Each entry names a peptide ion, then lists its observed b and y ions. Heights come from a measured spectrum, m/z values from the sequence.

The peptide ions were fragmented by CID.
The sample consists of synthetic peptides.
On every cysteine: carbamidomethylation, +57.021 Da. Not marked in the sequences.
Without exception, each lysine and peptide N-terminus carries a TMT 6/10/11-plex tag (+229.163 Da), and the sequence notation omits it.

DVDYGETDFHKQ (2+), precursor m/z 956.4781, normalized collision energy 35
picco 345.197: 260 b1
picco 444.266: 70 b2
picco 502.772: 50 y6++
picco 504.334: 190 y2
picco 559.292: 840 b3
picco 567.293: 10 y7++
picco 641.393: 120 y3
picco 677.335: 20 y9++
picco 704.815: 30 b10++
picco 722.356: 140 b4
picco 734.849: 30 y10++
picco 779.377: 100 b5
picco 784.383: 130 y11++
picco 788.462: 790 y4
picco 883.443: 1000 b11++
picco 903.489: 180 y5
picco 908.420: 240 b6
picco 1004.536: 200 y6
picco 1009.468: 50 b7
picco 1124.495: 830 b8
picco 1133.579: 40 y7
picco 1190.600: 230 y8
picco 1271.563: 150 b9
picco 1353.664: 590 y9
picco 1408.622: 140 b10
picco 1468.691: 110 y10
picco 1567.759: 170 y11

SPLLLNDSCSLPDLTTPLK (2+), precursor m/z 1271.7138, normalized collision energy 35
picco 376.276: 110 y1
picco 489.360: 10 y2
picco 527.339: 130 b3
picco 586.413: 540 y3
picco 640.423: 210 b4
picco 687.460: 190 y4
picco 753.507: 180 b5
picco 788.508: 150 y5
picco 867.550: 100 b6
picco 901.592: 440 y6
picco 982.577: 540 b7
picco 1016.619: 50 y7
picco 1069.609: 90 b8
picco 1113.672: 1000 y8
picco 1226.756: 170 y9
picco 1229.640: 120 b9
picco 1313.788: 80 y10
picco 1316.672: 140 b10
picco 1429.756: 370 b11
picco 1473.818: 50 y11
picco 1560.850: 380 y12
picco 1641.836: 250 b13
picco 1675.877: 50 y13
picco 1754.920: 90 b14
picco 1789.920: 130 y14
picco 1855.967: 90 b15
picco 1903.004: 60 y15
picco 1957.015: 80 b16

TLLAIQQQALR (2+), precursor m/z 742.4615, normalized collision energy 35
picco 288.203: 20 y2
picco 331.218: 310 b1
picco 359.240: 50 y3
picco 372.212: 20 y6++
picco 444.302: 480 b2
picco 487.299: 70 y4
picco 557.386: 730 b3
picco 615.357: 160 y5
picco 628.423: 1000 b4
picco 856.500: 460 y7
picco 869.566: 280 b6
picco 927.537: 860 y8
picco 997.624: 130 b7
picco 1040.621: 600 y9
picco 1125.683: 120 b8
picco 1153.705: 440 y10
picco 1196.720: 110 b9
picco 1309.804: 190 b10

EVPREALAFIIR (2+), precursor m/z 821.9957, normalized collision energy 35
picco 288.203: 20 y2
picco 359.213: 240 b1
picco 366.742: 10 y6++
picco 401.287: 20 y3
picco 458.281: 210 b2
picco 512.803: 30 b7++
picco 544.832: 30 y9++
picco 548.355: 130 y4
picco 555.334: 20 b3
picco 593.359: 240 y10++
picco 619.393: 50 y5
picco 621.856: 460 b9++
picco 642.893: 1000 y11++
picco 678.398: 630 b10++
picco 711.435: 60 b4
picco 732.477: 50 y6
picco 734.940: 370 b11++
picco 803.514: 290 y7
picco 840.478: 60 b5
picco 911.515: 20 b6
picco 932.556: 140 y8
picco 1024.599: 40 b7
picco 1095.636: 60 b8
picco 1185.710: 80 y10
picco 1242.704: 130 b9
picco 1284.779: 40 y11
picco 1355.788: 140 b10
picco 1468.873: 340 b11